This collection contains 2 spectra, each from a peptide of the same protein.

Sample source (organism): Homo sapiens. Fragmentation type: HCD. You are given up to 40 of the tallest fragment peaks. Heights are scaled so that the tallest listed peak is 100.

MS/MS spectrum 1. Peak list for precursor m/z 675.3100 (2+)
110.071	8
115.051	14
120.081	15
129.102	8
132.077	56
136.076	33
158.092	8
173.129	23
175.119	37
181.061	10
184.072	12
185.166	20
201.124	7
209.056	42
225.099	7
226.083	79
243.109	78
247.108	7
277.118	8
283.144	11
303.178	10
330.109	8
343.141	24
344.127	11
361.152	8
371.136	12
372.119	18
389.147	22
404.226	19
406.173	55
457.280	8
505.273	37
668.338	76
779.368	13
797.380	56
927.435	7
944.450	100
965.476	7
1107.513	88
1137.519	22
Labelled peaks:
y1 +R: 175.119
y2 +Q: 303.178
y3 +T: 404.226
y4 +T: 505.273
y5 +Y: 668.338
y6 +E: 797.380
y7 +F: 944.450
y8 +Y: 1107.513
b2 +NQ: 243.109
b3 +Y: 406.173
y1-NH3: 158.092
y6-H2O: 779.368
b2-H2O: 225.099
b2-NH3: 226.083
b3-NH3: 389.147
int(FE): 277.118
imm F: 120.081
imm Y: 136.076
Sequences that fit:
* NQYFEYTTQR, probability 99%

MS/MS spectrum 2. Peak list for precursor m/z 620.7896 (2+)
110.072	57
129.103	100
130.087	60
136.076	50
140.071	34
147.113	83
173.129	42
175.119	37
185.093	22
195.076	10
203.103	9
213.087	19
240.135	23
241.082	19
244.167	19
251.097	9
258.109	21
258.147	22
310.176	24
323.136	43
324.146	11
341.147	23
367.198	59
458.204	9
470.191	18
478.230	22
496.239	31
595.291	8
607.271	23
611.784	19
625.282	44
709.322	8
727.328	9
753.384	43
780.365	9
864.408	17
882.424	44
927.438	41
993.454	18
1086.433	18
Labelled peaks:
y1 +K: 147.113
y2 +Y: 310.176
y3 +G: 367.198
y4 +E: 496.239
y5 +E: 625.282
y6 +K: 753.384
y7 +E: 882.424
y1-H2O: 129.103
y1-NH3: 130.087
y4-H2O: 478.230
y5-H2O: 607.271
y7-H2O: 864.408
y8-NH3: 993.454
b2-H2O: 213.087
b3-H2O: 341.147
b4-H2O: 470.191
b6-H2O: 727.328
a2: 203.103
precursor-H2O++: 611.784
int(EK-H2O): 240.135
int(QE): 258.109
int(EK): 258.147
imm Y: 136.076
Sequences that fit:
* ETQEKEEGYK, probability 99%

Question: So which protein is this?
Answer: Polypeptide N-acetylgalactosaminyltransferase 6 (GALNT6, Q8NCL4).

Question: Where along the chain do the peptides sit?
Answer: ETQEKEEGYK (129-138), NQYFEYTTQR (533-542).

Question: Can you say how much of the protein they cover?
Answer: Residue count: 20 covered of 622 total (3%).